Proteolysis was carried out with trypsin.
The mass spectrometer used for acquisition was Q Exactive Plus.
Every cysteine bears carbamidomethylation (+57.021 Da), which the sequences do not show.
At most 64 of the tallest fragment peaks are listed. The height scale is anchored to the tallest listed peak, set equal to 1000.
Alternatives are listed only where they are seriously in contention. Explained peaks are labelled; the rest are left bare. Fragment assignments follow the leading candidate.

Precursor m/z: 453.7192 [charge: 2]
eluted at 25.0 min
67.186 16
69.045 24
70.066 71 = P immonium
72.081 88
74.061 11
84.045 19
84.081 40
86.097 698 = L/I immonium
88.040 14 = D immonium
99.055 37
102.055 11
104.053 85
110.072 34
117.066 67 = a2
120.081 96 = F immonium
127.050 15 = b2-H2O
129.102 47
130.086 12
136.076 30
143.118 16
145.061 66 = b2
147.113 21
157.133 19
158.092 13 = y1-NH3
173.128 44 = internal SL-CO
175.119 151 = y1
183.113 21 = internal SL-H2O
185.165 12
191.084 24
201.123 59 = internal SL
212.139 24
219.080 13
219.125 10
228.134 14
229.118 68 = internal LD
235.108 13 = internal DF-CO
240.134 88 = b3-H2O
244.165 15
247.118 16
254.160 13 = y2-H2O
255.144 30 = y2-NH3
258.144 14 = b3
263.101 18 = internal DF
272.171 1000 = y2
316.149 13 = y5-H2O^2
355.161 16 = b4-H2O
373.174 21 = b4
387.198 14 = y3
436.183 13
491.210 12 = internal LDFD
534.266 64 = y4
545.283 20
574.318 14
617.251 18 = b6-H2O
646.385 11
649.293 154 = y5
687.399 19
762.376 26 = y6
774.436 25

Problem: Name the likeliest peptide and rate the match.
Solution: GSLDFDPR
Chance of being right: 99%

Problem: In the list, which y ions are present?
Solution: y1, y2, y3, y4, y5 and y6.

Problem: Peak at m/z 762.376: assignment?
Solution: The peak at m/z 762.376 is assigned to y6, which represents the last 6 residues (LDFDPR), charge 1+.

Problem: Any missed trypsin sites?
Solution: No missed sites.